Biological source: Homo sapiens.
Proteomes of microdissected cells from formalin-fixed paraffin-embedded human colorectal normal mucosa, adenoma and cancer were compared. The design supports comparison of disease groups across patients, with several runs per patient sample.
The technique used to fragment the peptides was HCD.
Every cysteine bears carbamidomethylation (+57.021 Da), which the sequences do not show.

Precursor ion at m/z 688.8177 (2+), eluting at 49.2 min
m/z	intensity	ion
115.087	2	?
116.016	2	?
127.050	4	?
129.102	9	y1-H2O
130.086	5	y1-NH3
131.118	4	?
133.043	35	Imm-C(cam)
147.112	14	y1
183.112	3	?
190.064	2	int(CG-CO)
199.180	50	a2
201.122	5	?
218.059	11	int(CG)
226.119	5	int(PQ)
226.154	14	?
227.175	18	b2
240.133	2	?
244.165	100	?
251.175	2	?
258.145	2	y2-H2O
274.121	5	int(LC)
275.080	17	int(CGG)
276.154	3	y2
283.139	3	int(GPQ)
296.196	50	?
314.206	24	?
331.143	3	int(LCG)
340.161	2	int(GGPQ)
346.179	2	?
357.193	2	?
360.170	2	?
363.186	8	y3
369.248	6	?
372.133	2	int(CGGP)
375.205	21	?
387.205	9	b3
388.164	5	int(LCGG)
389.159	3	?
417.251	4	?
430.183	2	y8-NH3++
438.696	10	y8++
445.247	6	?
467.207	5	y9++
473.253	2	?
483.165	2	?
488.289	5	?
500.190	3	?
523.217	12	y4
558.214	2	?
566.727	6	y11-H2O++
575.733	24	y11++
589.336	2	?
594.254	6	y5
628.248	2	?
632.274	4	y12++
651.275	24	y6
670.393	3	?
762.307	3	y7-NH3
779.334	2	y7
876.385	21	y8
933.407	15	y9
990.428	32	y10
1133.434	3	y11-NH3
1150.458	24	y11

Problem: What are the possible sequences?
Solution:
* LLCGGPQGACSEK 99%